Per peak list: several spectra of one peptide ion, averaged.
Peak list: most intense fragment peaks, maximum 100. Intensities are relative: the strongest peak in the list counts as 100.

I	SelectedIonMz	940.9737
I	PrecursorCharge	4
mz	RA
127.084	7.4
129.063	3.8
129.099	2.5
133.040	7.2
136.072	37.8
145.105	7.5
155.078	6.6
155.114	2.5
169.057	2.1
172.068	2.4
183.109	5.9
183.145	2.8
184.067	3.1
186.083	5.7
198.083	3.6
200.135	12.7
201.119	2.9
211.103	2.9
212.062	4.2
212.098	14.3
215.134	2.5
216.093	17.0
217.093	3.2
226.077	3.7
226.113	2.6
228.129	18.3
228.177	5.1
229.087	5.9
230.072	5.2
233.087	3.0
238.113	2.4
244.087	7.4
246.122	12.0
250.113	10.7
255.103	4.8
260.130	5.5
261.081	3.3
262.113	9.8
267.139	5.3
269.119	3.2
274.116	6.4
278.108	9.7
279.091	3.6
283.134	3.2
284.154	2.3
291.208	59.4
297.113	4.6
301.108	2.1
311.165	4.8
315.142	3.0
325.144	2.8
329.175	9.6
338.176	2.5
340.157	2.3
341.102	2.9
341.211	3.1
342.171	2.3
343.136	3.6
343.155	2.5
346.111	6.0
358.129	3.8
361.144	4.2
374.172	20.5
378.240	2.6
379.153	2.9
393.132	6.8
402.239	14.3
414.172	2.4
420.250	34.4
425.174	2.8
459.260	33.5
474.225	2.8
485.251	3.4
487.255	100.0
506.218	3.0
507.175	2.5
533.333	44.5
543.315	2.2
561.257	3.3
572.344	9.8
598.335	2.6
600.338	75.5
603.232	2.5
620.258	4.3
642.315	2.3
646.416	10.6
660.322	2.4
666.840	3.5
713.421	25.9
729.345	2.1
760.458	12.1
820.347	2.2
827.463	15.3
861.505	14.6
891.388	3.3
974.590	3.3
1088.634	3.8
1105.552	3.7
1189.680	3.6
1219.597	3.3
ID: [+144.1021]-DNLIINYDNLNNEGQC[+57.0215]IFNYTNLTNILEK[+144.1021]
P(correct): 99%
Molecular formula: C159[13C]6H258N42[15N]2O54S
Bond coverage: 17 of 28
Order not fixed by the main ion series: Y7-D8, L10-Y20
What each peak is:
* 133.04 = immonium C(cam)
* 136.07 = immonium Y
* 145.11 = tag ion
* 186.08 = internal GQ
* 198.08 = internal TN-H2O
* 200.14 = internal NL-CO
* 215.13 = internal LT
* 216.09 = internal TN
* 217.09 = internal TN M+1
* 226.08 = internal NE-H2O
* 228.13 = internal NL
* 229.09 = internal NN
* 230.07 = internal DN
* 244.09 = internal NE
* 246.12 = internal C[+57.0215]I-CO
* 250.11 = internal NY-CO
* 260.13 = b1
* 262.11 = internal FN
* 274.12 = internal C[+57.0215]I
* 278.11 = internal NY
* 279.09 = internal YD
* 291.21 = y1
* 301.11 = internal NEG
* 311.17 = internal TNL-H2O
* 329.18 = internal TNL
* 341.21 = internal NLI
* 342.17 = internal NLN
* 343.16 = internal DNL
* 346.11 = internal GQC[+57.0215]
* 358.13 = internal NNE
* 361.14 = internal NYT-H2O
* 374.17 = b2
* 379.15 = internal NYT
* 393.13 = internal NYD
* 402.24 = y2-H2O
* 420.25 = y2
* 425.17 = internal FNY
* 459.26 = a3
* 487.26 = b3
* 506.22 = internal INYD
* 507.18 = internal NYDN
* 533.33 = y3
* 572.34 = a4
* 600.34 = b4
* 646.42 = y4
* 713.42 = b5
* 760.46 = y5
* 827.46 = b6
* 861.51 = y6
* 974.59 = y7
* 1088.63 = y8
* 1105.55 = b8
* 1189.68 = y9
* 1219.60 = b9

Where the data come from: Derived from Plasmodium falciparum. The method of fragmentation was HCD.